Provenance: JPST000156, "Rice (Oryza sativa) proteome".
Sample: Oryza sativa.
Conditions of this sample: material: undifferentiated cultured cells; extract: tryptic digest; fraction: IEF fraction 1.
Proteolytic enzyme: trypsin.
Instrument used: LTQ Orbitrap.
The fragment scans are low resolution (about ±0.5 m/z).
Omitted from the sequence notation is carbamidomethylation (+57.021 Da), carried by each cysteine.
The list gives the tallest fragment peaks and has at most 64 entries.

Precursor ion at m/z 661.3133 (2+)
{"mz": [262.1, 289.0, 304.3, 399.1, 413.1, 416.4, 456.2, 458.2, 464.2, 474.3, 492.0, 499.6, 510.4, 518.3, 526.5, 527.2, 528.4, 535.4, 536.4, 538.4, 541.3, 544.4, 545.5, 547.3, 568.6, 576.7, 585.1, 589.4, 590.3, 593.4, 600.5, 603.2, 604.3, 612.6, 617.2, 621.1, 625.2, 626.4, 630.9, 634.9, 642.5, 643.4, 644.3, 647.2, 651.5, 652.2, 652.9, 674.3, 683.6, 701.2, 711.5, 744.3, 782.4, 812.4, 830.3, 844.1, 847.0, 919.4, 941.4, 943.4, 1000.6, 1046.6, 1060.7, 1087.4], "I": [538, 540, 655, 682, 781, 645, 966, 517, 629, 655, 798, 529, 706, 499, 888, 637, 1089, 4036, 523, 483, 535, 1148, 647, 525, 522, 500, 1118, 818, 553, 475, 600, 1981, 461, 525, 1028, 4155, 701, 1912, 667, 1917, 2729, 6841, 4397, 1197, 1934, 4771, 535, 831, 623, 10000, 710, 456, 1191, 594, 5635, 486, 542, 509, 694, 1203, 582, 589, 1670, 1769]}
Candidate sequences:
  FSSGLEPENVDK, probability 99%
PTMs: none; Elemental formula: C57H88N14O22; Theoretical neutral mass: 1320.6198 Da; Precursor mass error: -5.8 ppm; Intensity explained: 42%; Bonds covered: 5 of 11; Precursor neutral mass: 1320.612 Da
Annotation: 701.2 y_6 | 830.3 y_7 | 652.2 precursor-18^2 | 621.1 b_6 | 535.4 y_10-18^2 | 603.2 b_6-18 | 1087.4 y_10 | 943.4 y_8 | 544.4 y_10^2 | 474.3 b_5-18 | 464.2 a_5 | 262.1 y_2 | 458.2 y_4-17